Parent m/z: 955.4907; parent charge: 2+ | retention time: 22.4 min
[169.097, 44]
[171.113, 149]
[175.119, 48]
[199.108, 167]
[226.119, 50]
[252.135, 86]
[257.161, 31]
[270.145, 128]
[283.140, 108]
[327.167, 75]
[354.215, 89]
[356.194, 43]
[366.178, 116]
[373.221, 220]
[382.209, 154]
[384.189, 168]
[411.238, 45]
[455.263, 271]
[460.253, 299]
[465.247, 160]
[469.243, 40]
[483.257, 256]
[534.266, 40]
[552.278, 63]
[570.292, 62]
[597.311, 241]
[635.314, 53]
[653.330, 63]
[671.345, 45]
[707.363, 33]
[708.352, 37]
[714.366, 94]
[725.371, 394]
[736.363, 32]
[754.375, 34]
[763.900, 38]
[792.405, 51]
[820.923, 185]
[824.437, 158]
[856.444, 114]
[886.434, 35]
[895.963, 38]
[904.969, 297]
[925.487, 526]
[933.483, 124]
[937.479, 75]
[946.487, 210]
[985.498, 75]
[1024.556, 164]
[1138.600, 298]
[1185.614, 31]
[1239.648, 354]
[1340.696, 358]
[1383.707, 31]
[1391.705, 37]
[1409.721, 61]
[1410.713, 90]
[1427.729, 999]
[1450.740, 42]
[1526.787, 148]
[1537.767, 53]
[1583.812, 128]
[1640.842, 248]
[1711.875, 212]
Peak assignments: 175.119 (y1) | 373.221 (y3) | 460.253 (y4) | 597.311 (y5) | 725.371 (y6) | 824.437 (y7) | 925.487 (y8) | 1024.556 (y9) | 1138.600 (y10) | 1239.648 (y11) | 1340.696 (y12) | 1427.729 (y13) | 714.366 (y13²⁺) | 1526.787 (y14) | 763.900 (y14²⁺) | 1583.812 (y15) | 792.405 (y15²⁺) | 1640.842 (y16) | 820.923 (y16²⁺) | 1711.875 (y17) | 856.444 (y17²⁺) | 904.969 (y18²⁺) | 199.108 (b2) | 270.145 (b3) | 327.167 (b4) | 384.189 (b5) | 483.257 (b6) | 570.292 (b7) | 886.434 (b10) | 985.498 (b11) | 1185.614 (b13) | 1450.740 (b15) | 1537.767 (b16) | 356.194 (y3-NH3) | 707.363 (y6-H2O) | 1409.721 (y13-H2O) | 1410.713 (y13-NH3) | 895.963 (y18-H2O²⁺) | 252.135 (b3-H2O) | 366.178 (b5-H2O) | 465.247 (b6-H2O) | 552.278 (b7-H2O) | 653.330 (b8-H2O) | 754.375 (b9-H2O) | 171.113 (a2) | 455.263 (a6) | 946.487 (p-H2O²⁺) | 169.097 (internal PA) | 226.119 (internal PAG) | 283.140 (internal PAGG) | 382.209 (internal PAGGV) | 469.243 (internal PAGGVS)
Proposed sequence: TPAGGVSTTNVTVQHSPTR
Estimated probability: 99%
Precursor error: +0.8 ppm

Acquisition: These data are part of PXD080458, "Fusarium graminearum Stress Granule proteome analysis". The sample was sourced from Fusarium graminearum. The sample: extract: stress granule-enriched fraction. Proteolytic enzyme: trypsin. The measurements were made on Q Exactive.